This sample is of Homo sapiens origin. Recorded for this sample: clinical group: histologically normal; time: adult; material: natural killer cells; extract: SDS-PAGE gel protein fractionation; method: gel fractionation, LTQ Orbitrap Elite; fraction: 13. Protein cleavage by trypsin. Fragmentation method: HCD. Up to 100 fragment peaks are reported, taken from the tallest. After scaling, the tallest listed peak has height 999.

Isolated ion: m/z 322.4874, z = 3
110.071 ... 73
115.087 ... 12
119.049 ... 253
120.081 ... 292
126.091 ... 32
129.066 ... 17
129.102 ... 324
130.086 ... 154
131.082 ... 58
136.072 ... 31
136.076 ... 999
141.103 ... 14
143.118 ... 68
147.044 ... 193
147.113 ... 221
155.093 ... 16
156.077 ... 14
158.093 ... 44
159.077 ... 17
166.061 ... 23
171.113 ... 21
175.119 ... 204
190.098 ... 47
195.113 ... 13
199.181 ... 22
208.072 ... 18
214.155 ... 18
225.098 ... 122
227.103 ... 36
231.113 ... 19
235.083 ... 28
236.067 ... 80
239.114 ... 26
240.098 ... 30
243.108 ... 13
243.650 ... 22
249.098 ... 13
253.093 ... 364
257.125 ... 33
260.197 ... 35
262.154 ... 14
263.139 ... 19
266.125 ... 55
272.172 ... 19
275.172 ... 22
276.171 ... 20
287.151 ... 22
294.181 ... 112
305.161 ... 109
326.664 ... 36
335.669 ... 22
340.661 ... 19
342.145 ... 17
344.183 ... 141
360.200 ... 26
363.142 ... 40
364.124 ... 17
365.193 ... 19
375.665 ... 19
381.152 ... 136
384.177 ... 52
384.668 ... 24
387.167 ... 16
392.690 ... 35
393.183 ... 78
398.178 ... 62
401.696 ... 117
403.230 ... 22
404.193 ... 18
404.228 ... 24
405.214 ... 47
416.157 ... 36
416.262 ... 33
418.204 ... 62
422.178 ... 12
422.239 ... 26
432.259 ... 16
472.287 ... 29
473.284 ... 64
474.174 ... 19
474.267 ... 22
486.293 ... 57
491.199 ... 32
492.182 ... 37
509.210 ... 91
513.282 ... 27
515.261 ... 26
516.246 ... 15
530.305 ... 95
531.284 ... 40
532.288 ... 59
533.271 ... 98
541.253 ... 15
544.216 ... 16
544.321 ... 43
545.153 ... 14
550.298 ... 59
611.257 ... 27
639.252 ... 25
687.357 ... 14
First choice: YDHQQFK - near certain, 99%
Elemental formula: C44H60N12O13
Precursor mass error: +0.1 ppm
Explained intensity: 50%
Organism: Homo sapiens
Order not fixed by the main ion series: none
Ions assigned: y1 (147.113); y2 (294.181); y3 (422.239); y4 (550.298); y5 (687.357); y5++ (344.183); y6++ (401.696); b3 (416.157); b4 (544.216); y1-H2O (129.102); y1-NH3 (130.086); y2-H2O (276.171); y3-H2O (404.228); y3-NH3 (405.214); y4-H2O (532.288); y4-NH3 (533.271); y5-NH3++ (335.669); y6-H2O++ (392.690); y6-NH3++ (393.183); int. DHQ (381.152); int. QQF (404.193); int. DHQQ (509.210); int. HQQF (541.253); immonium H (110.071); immonium F (120.081); immonium Y (136.076)